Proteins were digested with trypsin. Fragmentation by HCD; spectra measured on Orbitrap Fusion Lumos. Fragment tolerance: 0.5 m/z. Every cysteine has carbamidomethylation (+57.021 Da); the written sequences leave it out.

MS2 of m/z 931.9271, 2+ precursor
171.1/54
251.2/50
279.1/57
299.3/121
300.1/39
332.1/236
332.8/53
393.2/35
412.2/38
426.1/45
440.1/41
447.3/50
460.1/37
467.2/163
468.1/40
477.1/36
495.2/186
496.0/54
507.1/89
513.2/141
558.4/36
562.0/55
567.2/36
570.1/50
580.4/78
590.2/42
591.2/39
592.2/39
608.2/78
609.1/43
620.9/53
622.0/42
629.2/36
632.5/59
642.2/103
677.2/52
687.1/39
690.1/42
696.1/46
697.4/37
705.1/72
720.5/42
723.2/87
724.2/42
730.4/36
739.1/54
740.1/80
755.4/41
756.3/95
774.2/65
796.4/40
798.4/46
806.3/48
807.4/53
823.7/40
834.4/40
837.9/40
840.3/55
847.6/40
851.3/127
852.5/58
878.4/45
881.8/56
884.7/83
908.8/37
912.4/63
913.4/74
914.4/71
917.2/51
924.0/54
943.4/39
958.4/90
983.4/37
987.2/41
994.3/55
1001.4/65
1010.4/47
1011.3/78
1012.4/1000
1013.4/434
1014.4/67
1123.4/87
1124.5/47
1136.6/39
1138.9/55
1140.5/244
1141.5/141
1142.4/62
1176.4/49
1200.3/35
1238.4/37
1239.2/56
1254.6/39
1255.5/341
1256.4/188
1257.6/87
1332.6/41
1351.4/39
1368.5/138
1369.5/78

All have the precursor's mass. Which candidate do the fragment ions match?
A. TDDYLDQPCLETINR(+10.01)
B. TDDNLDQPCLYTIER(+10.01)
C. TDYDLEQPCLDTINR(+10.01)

Option A: TDDYLDQPCLETINR(+10.01). How many b and y ions does each candidate match? 17 for A, 3 for B and 9 for C.

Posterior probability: 99%
What each peak is: 1012.4 y8, 1013.4 y8 iso1, 1255.5 y10, 1140.5 y9, 332.1 b3, 1256.4 y10 iso1, 495.2 y4-18 or b4, 467.2 a4, 513.2 y4, 1141.5 y9 iso1, 1368.5 y11, 851.3 b7, 299.3 y2, 642.2 y5, 507.1 y8^2+, 723.2 b6, 1369.5 y11 iso1, 608.2 b5, 705.1 b6-18, 994.3 y8-18, 724.2 b6 iso1, 590.2 b5-18, 755.4 y6, 412.2 y3, 1238.4 y10-17, 477.1 b4-18